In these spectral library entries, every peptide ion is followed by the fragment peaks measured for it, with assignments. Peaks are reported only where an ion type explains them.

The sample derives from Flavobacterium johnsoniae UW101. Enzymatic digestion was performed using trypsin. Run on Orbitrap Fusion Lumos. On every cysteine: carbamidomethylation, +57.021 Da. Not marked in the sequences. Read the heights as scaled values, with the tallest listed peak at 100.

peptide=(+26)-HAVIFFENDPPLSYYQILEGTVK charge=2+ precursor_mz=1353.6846
```text
1. picco 334.186: 100.0 <b3>
2. picco 235.118: 77.6 <b2>
3. picco 447.269: 57.0 <b4>
4. picco 1099.515: 56.0 <b9>
5. picco 1607.847: 47.5 <y14>
6. picco 594.338: 31.7 <b5>
7. picco 306.192: 29.0 <a3>
8. picco 870.450: 21.0 <b7>
9. picco 419.274: 19.8 <a4>
10. picco 207.123: 18.7 <a2>
11. picco 741.401: 18.5 <b6>
12. picco 533.291: 16.8 <y5>
13. picco 164.081: 14.9 <b1>
14. picco 404.250: 14.7 <y4>
15. picco 646.374: 12.9 <y6>
```
Certainty: 90%